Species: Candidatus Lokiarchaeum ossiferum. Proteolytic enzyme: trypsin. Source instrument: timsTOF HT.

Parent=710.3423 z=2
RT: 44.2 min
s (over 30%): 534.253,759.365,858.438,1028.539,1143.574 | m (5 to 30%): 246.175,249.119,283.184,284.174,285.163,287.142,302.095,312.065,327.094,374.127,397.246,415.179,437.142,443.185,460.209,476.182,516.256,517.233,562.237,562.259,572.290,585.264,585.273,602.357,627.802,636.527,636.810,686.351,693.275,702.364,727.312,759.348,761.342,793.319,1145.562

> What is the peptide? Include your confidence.
  FEDGLVC[Carbamidomethyl]AMIHK | high

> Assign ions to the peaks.
284.174: y_2, 759.365: y_6, 858.438: y_7, 1028.539: y_9, 1143.574: y_10, 572.290: y_10++, 636.810: y_11++, 562.259: b_5, 627.802: y_11-H2O++

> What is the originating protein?
Asparagine--tRNA ligase (NEF87_004514, A0ABY6I088), residues 243 to 254.

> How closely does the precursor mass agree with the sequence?
The computed m/z is 710.3416; the error is therefore +1.0 ppm.